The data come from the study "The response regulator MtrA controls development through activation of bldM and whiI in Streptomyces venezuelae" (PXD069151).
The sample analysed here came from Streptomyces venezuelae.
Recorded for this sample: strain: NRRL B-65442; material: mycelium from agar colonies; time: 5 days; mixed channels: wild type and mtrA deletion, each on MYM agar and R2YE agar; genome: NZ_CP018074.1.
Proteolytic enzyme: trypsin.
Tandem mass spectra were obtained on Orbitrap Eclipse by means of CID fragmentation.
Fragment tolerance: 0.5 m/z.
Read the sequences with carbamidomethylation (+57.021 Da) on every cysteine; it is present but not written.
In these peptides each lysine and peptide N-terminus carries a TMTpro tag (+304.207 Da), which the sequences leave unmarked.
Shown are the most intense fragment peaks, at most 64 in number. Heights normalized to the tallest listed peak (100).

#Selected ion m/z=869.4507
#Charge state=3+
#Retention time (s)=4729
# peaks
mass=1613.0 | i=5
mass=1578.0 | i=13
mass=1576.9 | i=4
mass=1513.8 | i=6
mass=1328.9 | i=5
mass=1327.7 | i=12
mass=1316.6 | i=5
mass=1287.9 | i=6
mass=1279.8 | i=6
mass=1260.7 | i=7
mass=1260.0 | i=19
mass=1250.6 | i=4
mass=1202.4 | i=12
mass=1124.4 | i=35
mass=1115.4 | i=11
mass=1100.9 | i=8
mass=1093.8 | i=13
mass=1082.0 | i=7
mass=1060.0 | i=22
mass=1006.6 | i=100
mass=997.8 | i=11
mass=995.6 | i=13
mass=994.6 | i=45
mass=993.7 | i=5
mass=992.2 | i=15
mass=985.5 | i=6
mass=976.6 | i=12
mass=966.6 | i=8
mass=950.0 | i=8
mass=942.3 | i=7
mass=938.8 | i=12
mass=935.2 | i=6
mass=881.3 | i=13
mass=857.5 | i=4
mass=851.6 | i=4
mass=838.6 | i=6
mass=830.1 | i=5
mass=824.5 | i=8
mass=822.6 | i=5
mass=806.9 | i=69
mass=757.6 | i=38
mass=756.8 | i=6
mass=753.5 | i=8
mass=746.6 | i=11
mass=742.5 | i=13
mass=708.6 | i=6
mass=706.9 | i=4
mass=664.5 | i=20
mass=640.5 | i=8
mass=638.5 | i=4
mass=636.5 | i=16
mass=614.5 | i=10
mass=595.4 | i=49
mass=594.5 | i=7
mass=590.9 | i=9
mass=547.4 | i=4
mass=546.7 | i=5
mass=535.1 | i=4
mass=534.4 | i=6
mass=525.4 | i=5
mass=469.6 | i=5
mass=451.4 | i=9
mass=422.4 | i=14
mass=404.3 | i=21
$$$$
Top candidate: AVAYEGATMEWVDGNIGSK
ID confidence: firm
Alternatives: none in contention
Modifications: only the fixed ones | Formula: C103[13C]14H182N24[15N]4O36S | Error: -1.6 ppm | Share of listed intensity explained: 53% | Bonds covered: 9 of 18 | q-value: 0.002 | Protein match: Fe-S cluster assembly protein SufB (sufB, A0A5P2AX96) | Precursor neutral mass: 2605.330 Da
Peak labels: {"y1": 451.4, "b9-H2O²⁺": 590.9, "y3": 595.4, "y9²⁺": 640.5, "b10²⁺": 664.5, "y4": 708.6, "b11²⁺": 757.6, "b12²⁺": 806.9, "y5": 822.6, "b5": 838.6, "b7": 966.6, "y7-H2O": 976.6, "y7": 994.6, "y7 M+1": 995.6, "b16-H2O²⁺": 997.8, "b16²⁺": 1006.6, "y8": 1093.8, "y9": 1279.8, "b10": 1327.7, "b11": 1513.8, "b12": 1613.0}